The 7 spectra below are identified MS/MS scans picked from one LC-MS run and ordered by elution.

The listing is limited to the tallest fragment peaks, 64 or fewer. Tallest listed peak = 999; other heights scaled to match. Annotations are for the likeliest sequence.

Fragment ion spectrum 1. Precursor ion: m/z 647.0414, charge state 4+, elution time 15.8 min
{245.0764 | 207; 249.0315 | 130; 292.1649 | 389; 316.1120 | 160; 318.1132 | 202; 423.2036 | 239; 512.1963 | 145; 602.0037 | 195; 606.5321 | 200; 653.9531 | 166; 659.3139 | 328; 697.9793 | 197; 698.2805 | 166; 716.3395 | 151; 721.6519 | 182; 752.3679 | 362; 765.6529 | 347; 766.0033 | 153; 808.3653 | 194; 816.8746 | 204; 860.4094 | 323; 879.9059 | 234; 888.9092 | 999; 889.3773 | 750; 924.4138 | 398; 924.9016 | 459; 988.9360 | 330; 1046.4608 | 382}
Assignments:
| m/z | ion |
|---|---|
| 659.3139 | y12++ |
| 752.3679 | y14++ +AD |
| 816.8746 | y15++ +E |
| 860.4094 | y16++ +S |
| 888.9092 | y17++ +G |
| 924.4138 | y18++ +A |
| 988.9360 | y19++ +E |
| 1046.4608 | y20++ +D |
| 697.9793 | y20+++ |
| 721.6519 | y21+++ +A |
| 292.1649 | b2 +YK |
| 423.2036 | b3 +M |
| 512.1963 | b14+++ |
| 808.3653 | y15-NH3++ |
| 879.9059 | y17-H2O++ |
| 245.0764 | int(DE) |
| 316.1120 | int(ADE) |
| 318.1132 | int(MAD) |
| 924.9016 | y18++ M+1 |
Sequences that fit:
* YKMADEAGSEADHEGTHSTKRGHA, 90%
Elemental formula: C105H161N35O40S

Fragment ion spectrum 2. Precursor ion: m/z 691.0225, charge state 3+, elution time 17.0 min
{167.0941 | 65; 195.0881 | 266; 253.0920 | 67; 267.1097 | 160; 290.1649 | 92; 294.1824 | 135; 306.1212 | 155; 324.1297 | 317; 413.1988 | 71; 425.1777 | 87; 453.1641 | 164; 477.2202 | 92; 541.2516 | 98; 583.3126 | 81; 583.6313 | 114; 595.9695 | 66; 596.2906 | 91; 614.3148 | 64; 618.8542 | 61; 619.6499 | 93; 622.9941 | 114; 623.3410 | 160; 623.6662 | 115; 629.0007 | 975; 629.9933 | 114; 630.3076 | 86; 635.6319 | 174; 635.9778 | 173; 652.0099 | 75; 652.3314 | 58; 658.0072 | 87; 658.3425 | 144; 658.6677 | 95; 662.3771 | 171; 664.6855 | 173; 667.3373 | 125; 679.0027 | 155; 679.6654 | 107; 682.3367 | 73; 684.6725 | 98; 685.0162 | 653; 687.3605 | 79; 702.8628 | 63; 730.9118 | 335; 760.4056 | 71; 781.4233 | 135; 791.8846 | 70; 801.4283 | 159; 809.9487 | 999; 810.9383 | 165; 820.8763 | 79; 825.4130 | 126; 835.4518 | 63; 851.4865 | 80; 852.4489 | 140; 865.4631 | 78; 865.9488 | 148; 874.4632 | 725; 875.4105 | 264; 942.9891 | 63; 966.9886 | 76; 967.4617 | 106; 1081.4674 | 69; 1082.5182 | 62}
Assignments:
| m/z | ion |
|---|---|
| 851.4865 | y8 |
| 618.8542 | y11++ +TKR |
| 662.3771 | y12++ +S |
| 730.9118 | y13++ +H |
| 781.4233 | y14++ +T |
| 809.9487 | y15++ +G |
| 874.4632 | y16++ +E |
| 583.3126 | y16+++ |
| 942.9891 | y17++ +H |
| 629.0007 | y17+++ |
| 667.3373 | y18+++ +D |
| 324.1297 | b3 +ADH |
| 453.1641 | b4 +E |
| 306.1212 | b6++ +GT |
| 801.4283 | y15-NH3++ |
| 865.4631 | y16-H2O++ |
| 865.9488 | y16-NH3++ |
| 630.3076 | b12-H2O++ |
| 425.1777 | a4 |
| 685.0162 | prec-H2O+++ |
| 167.0941 | int(GH-CO) |
| 195.0881 | int(GH) |
| 253.0920 | int(DH) |
| 267.1097 | int(HE) |
Sequences that fit:
* ADHEGTHSTKRGHAKSRPV, 90%
Elemental formula: C85H139N33O28

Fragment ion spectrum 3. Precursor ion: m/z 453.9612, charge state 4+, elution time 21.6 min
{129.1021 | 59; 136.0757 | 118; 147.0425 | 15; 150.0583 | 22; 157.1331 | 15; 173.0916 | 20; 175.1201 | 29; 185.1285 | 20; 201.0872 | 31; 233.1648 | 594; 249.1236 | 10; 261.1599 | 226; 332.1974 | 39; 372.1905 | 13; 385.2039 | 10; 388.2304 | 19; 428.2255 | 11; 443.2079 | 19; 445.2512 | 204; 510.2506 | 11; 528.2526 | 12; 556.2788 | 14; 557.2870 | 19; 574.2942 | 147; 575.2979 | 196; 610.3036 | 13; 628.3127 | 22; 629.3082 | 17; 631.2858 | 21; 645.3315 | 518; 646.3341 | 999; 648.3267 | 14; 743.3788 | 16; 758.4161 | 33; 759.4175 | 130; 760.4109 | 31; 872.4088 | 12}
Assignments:
| m/z | ion |
|---|---|
| 150.0583 | y1 +M |
| 528.2526 | y4 +SYK |
| 743.3788 | y6 +SK |
| 372.1905 | y6++ |
| 872.4088 | y7 +E |
| 510.2506 | y8++ +F |
| 136.0757 | imm Y |
Sequences that fit:
* YNRGDSTFESKSYKM, 90%
Elemental formula: C78H117N21O27S

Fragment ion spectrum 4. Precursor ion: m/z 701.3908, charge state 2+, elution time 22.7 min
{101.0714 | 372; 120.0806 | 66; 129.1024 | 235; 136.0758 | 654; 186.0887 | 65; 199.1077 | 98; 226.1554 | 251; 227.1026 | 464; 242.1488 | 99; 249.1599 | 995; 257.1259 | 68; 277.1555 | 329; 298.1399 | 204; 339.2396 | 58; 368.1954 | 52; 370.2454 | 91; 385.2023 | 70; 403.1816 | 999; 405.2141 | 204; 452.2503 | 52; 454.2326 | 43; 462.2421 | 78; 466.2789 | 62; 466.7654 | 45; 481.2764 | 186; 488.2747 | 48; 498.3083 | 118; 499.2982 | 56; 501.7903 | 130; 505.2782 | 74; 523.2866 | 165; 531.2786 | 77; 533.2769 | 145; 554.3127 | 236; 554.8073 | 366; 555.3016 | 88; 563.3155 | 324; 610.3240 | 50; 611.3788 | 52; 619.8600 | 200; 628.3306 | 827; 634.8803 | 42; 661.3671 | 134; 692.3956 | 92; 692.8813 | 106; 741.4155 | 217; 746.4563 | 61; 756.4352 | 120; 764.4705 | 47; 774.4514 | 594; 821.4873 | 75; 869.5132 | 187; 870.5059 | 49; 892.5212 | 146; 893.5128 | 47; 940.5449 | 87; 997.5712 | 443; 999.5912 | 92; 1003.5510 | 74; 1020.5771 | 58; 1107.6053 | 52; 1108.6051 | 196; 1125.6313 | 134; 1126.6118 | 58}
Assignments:
| m/z | ion |
|---|---|
| 403.1816 | y4 |
| 531.2786 | y5 +K |
| 628.3306 | y6 +P |
| 741.4155 | y7 +I |
| 869.5132 | y8 +K |
| 940.5449 | y9 +A |
| 997.5712 | y10 +G |
| 1125.6313 | y11 +Q |
| 563.3155 | y11++ |
| 619.8600 | y12++ +L |
| 277.1555 | b2 +YL |
| 405.2141 | b3 +Q |
| 462.2421 | b4 +G |
| 533.2769 | b5 +A |
| 661.3671 | b6 +K |
| 774.4514 | b7 +I |
| 999.5912 | b9 +PK |
| 610.3240 | y6-H2O |
| 1107.6053 | y11-H2O |
| 1108.6051 | y11-NH3 |
| 554.3127 | y11-H2O++ |
| 554.8073 | y11-NH3++ |
| 756.4352 | b7-H2O |
| 249.1599 | a2 |
| 505.2782 | a5 |
| 746.4563 | a7 |
| 692.3956 | prec-H2O++ |
| 692.8813 | prec-NH3++ |
| 186.0887 | int(QG) |
| 199.1077 | int(PE-CO) |
| 226.1554 | int(PK) |
| 227.1026 | int(PE) |
| 242.1488 | int(LQ) |
| 257.1259 | int(QGA) |
| 298.1399 | int(PEA) |
| 339.2396 | int(KIP) |
| 370.2454 | int(GAKI) |
| 452.2503 | int(PKPE) |
| 523.2866 | int(PKPEA) |
| 101.0714 | imm Q |
| 136.0758 | imm Y |
| 555.3016 | y11-NH3++ M+1 |
| 870.5059 | y8 M+1 |
Sequences that fit:
* YLQGAKIPKPEAS, 99%
Elemental formula: C64H104N16O19

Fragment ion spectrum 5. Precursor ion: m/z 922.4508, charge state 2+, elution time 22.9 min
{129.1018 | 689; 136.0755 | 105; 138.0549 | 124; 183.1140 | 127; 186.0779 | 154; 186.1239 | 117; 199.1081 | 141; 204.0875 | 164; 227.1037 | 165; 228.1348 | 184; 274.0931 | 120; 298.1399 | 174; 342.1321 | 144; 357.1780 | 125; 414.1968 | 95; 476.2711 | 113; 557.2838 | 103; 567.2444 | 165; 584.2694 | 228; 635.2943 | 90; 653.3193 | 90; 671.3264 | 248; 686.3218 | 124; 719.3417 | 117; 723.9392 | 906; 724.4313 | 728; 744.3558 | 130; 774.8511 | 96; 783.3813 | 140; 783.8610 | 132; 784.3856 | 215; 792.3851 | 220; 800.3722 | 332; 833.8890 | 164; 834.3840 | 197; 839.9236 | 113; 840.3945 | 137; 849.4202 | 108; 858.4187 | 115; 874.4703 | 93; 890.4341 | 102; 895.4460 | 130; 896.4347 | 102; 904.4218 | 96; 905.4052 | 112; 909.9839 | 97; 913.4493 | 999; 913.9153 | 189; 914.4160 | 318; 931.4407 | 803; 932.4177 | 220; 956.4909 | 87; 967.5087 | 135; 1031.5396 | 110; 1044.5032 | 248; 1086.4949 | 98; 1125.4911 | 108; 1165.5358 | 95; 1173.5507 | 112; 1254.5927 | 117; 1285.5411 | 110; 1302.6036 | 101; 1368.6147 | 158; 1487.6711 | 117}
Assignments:
| m/z | ion |
|---|---|
| 476.2711 | y4 |
| 719.3417 | y6 +EN |
| 834.3840 | y7 +D |
| 931.4407 | y8 +P |
| 1044.5032 | y9 +L |
| 1173.5507 | y10 +E |
| 1302.6036 | y11 +E |
| 1487.6711 | y13 +GK |
| 744.3558 | y13++ |
| 858.4187 | y15++ +VE |
| 228.1348 | b3 +GAV |
| 357.1780 | b4 +E |
| 414.1968 | b5 +G |
| 671.3264 | b7 +KE |
| 800.3722 | b8 +E |
| 913.4493 | b9 +L |
| 1254.5927 | b12 +PDE |
| 1368.6147 | b13 +N |
| 792.3851 | b15++ +KS |
| 914.4160 | y8-NH3 |
| 1285.5411 | y11-NH3 |
| 849.4202 | y15-H2O++ |
| 653.3193 | b7-H2O |
| 783.3813 | b8-NH3 |
| 895.4460 | b9-H2O |
| 896.4347 | b9-NH3 |
| 783.8610 | b15-NH3++ |
| 839.9236 | b16-H2O++ |
| 840.3945 | b16-NH3++ |
| 913.9153 | prec-NH3++ |
| 186.1239 | int(GK) |
| 342.1321 | int(PDE) |
| 584.2694 | int(PDENK) |
Sequences that fit:
* GAVEGKEELPDENKSLE, 99%
Elemental formula: C77H126N20O32

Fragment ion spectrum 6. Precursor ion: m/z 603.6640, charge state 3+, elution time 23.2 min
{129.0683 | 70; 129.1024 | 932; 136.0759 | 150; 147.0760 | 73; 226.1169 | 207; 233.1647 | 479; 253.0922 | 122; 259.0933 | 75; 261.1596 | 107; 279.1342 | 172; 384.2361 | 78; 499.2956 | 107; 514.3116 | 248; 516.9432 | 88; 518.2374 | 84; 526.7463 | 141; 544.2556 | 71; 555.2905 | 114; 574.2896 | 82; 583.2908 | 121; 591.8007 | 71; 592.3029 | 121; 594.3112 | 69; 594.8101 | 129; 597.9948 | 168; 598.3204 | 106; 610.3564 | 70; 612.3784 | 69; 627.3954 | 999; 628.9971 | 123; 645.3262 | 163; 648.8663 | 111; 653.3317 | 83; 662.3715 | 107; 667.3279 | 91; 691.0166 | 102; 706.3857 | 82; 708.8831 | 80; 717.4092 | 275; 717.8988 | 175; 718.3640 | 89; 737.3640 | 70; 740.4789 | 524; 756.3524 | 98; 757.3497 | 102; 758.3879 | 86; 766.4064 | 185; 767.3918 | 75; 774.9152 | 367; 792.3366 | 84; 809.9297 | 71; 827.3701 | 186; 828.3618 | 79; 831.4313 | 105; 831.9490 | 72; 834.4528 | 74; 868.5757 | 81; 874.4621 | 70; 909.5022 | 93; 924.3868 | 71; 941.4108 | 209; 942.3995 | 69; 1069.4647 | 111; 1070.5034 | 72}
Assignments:
| m/z | ion |
|---|---|
| 514.3116 | y4 |
| 627.3954 | y5 +L |
| 740.4789 | y6 +I |
| 868.5757 | y7 +K |
| 648.8663 | y11++ |
| 717.4092 | y12++ +H |
| 774.9152 | y13++ +D |
| 516.9432 | y13+++ |
| 261.1596 | b2 +FL |
| 827.3701 | b7 |
| 941.4108 | b8 +N |
| 591.8007 | b10++ +KI |
| 831.9490 | b14++ |
| 129.1024 | y1-H2O |
| 708.8831 | y12-NH3++ |
| 766.4064 | y13-NH3++ |
| 924.3868 | b8-NH3 |
| 526.7463 | b9-NH3++ |
| 583.2908 | b10-NH3++ |
| 233.1647 | a2 |
| 597.9948 | prec-NH3+++ |
| 253.0922 | int(DH) |
| 384.2361 | int(LNR) |
| 598.3204 | prec-NH3+++ M+1 |
| 717.8988 | y12++ M+1 |
| 828.3618 | b7 M+1 |
| 942.3995 | b8 M+1 |
Sequences that fit:
* FLDHENANKILNRPK, 99%
Elemental formula: C80H129N25O23

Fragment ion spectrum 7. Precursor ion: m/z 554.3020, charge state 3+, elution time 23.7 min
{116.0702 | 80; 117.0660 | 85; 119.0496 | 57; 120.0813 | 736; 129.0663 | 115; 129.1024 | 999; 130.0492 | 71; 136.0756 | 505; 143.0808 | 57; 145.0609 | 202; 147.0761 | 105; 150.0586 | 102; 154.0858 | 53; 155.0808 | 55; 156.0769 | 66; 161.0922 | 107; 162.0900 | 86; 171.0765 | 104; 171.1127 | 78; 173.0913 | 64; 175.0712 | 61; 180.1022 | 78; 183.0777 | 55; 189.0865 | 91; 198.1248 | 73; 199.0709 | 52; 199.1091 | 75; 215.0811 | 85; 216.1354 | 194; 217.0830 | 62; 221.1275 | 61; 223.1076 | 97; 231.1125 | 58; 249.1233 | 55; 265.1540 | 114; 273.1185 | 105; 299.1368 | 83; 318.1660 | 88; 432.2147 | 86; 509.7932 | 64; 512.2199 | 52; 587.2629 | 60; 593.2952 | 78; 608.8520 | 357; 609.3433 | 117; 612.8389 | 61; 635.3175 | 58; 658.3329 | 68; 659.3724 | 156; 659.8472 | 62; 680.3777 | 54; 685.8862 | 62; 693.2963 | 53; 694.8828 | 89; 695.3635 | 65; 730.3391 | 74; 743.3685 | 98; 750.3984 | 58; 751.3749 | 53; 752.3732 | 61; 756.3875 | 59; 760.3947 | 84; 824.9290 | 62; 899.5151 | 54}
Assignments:
| m/z | ion |
|---|---|
| 318.1660 | y3 +PTT |
| 509.7932 | y9++ |
| 608.8520 | y11++ +PT |
| 659.3724 | y12++ +T |
| 694.8828 | y13++ +A |
| 145.0609 | b2 +SG |
| 273.1185 | b3 +Q |
| 730.3391 | b8 |
| 685.8862 | y13-H2O++ |
| 750.3984 | y14-NH3++ |
| 117.0660 | a2 |
| 120.0813 | imm F |
| 609.3433 | y11++ M+1 |
Sequences that fit:
* SGQATPTSPIKKFPTT, 90%
Elemental formula: C74H121N19O24

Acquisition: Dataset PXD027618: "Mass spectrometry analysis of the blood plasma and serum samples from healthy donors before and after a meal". This sample is of Homo sapiens origin. Experimental condition: material: blood serum; clinical group: healthy; extract: endogenous peptides (below 10 kDa ultrafiltrate, C18 desalted). Take into account that no protease digestion was applied to these peptides. Spectrometer: Q Exactive HF.